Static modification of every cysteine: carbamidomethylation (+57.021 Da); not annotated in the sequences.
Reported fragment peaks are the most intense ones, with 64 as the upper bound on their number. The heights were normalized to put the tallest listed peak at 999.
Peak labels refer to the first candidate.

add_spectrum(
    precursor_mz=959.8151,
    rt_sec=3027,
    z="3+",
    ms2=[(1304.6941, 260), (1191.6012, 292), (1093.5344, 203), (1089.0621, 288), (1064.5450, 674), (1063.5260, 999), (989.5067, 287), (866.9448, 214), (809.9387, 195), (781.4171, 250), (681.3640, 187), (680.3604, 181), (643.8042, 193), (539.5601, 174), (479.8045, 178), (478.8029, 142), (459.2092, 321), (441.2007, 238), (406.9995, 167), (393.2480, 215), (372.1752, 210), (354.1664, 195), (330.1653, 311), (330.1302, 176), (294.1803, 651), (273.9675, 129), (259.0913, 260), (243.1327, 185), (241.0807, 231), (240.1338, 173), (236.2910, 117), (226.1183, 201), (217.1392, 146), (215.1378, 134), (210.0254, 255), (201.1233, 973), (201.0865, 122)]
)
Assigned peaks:
294.1803: y2
393.2480: y3
680.3604: y6
781.4171: y7
1063.5260: y10
1191.6012: y11
1304.6941: y12
866.9448: y16++
1089.0621: y20++
201.1233: b2
330.1653: b3
459.2092: b4
989.5067: y9-NH3
441.2007: b4-H2O
201.0865: internal EA
215.1378: internal IE-CO
226.1183: internal PQ
241.0807: internal EE-H2O
243.1327: internal IE
259.0913: internal EE
330.1302: internal EAE
354.1664: internal IEE-H2O
372.1752: internal IEE
Potential peptides:
#1 SIEELEAEMLN(deam)GQKLQGPQTSAEVFK (70%)
#2 SIEELEAEMLNGQKLQGPQTSAEVFK selected as M+1 (10%)
#3 SIEELEAEMLNGQ(deam)KLQGPQTSAEVFK (5%)

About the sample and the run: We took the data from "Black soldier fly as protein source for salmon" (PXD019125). The sample analysed here came from Salmo salar. Protein digestion was performed with trypsin. Mass spectrometer: Q Exactive. Fragmentation method: HCD.